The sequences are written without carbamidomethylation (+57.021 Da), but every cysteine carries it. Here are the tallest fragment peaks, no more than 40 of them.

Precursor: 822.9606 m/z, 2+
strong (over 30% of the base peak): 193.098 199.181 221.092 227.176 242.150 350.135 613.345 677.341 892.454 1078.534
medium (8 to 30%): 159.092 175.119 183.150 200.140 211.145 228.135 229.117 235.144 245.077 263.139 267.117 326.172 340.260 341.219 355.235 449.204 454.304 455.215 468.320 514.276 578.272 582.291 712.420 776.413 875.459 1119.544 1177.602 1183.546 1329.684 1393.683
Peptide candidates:
#1 ILLQVWPNVNSYAK: very likely, 90%
PTMs: none
Formula: C78H121N19O20
Calculated mass: 1643.9035 Da
Backbone bonds with an ion: 6 of 13
Neutral mass: 1643.907 Da
Peaks accounted for: 159.092 [imm(W)]; 199.181 [a2]; 200.140 [y2-H2O]; 227.176 [b2]; 340.260 [b3]; 341.219 [int(LQV)]; 355.235 [int(LLQ)]; 454.304 [int(LLQV)]; 468.320 [b4]; 582.291 [y5]; 892.454 [y8]; 1078.534 [y9]; 1177.602 [y10]
Likely interfering peptide: GYEVVYMTEPIDEYVVQQM(+15.99)R [z=3] - 175.119 [y1]; 221.092 [b2]; 350.135 [b3]; 449.204 [b4]; 578.272 [y4]; 677.341 [y5]; 776.413 [y6]; 1183.546 [y9]; 1393.683 [y11]

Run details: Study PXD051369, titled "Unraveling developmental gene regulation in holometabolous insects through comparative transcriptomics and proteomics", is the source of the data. Sample origin: Bombyx mori. Sample conditions: material: whole animal; time: egg, freshly laid (white); stage: egg. Enzyme: trypsin. Instrument: Orbitrap Exploris 480, HCD.